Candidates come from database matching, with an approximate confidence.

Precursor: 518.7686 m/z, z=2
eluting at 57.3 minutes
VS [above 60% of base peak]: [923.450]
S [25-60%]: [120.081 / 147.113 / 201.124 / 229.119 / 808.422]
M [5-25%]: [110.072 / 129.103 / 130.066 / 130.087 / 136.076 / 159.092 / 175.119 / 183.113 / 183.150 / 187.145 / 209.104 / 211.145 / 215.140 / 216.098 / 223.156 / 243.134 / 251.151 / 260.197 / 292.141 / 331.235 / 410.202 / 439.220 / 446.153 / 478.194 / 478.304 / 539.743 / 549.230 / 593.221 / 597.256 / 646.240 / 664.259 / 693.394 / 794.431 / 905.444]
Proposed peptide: IDDSQFAIK [almost certain]
Mods: none
Elemental formula: C46H73N11O16
Precursor error: -1.0 ppm
Intensity explained: 57%
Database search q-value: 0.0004
Protein: Protein GOLM2 (golm2, E7FBP9)
Neutral mass: 1035.523 Da
Fragment matches: 923.450 (y8) | 808.422 (y7) | 201.124 (a2) | 229.119 (b2) | 147.113 (y1) | 120.081 (imm F) | 693.394 (y6) | 331.235 (y3) | 129.103 (y1-H2O) | 478.304 (y4) | 130.087 (y1-NH3) | 260.197 (y2) | 478.194 (int DSQF) | 446.153 (int DDSQ) | 216.098 (int SQ) | 905.444 (y8-H2O)

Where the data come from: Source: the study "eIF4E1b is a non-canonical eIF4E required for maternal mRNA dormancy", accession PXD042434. Organism(s): Danio rerio. Enzyme: trypsin. Acquired with HCD fragmentation.